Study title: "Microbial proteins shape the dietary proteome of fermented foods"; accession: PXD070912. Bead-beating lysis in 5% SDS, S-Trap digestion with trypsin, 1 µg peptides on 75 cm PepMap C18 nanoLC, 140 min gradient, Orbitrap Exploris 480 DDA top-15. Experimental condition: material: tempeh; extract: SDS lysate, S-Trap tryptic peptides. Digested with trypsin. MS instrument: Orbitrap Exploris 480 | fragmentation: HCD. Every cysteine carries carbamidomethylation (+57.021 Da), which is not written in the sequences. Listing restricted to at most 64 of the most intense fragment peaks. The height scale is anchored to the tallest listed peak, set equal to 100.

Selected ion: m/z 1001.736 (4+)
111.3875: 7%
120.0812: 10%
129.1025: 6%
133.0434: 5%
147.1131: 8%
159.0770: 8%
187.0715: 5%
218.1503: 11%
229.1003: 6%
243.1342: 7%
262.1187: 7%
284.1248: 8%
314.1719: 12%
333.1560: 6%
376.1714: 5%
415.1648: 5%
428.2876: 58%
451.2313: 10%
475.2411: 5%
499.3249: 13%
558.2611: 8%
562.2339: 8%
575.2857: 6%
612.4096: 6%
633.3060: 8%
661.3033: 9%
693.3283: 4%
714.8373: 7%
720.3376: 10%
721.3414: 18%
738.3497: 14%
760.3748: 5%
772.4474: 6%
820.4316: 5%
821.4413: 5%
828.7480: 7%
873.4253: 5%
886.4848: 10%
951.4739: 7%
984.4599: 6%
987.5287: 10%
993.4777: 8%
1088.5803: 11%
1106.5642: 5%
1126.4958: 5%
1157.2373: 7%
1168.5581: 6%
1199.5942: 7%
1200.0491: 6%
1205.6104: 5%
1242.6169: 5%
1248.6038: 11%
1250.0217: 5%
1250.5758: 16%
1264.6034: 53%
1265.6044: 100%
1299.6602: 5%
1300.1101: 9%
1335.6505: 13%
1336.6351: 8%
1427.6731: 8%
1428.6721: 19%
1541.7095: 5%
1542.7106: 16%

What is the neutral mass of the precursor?
The m/z less the proton mass (1.00728), all multiplied by 4, is 4002.915 Da.

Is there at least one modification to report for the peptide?
No, nothing to report.

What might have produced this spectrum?
DAPMFVVGVNEHEYKPELDIISNASCTTNCLAPLAK 0.99

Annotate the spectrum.
147.1131 y(1), 218.1503 y(2), 428.2876 y(4), 499.3249 y(5), 612.4096 y(6), 772.4474 y(7), 886.4848 y(8), 987.5287 y(9), 1088.5803 y(10), 1248.6038 y(11), 1335.6505 y(12), 187.0715 b(2), 284.1248 b(3), 415.1648 b(4), 562.2339 b(5), 661.3033 b(6), 760.3748 b(7), 1242.6169 b(22)^2, 828.7480 b(22)^3, 129.1025 y(1)-H2O, 159.0770 a(2), 633.3060 a(6), 376.1714 int(PMF), 475.2411 int(PMFV), 120.0812 imm F, 133.0434 imm C(cam)
Apparently also in the isolation window: ELAFNYPSEMVNGVFER (2+), giving 243.1342 b(2), 314.1719 b(3), 451.2313 y(3), 575.2857 b(5), 738.3497 b(6), 820.4316 y(7), 951.4739 y(8), 1264.6034 y(11), 1427.6731 y(12), 1541.7095 y(13)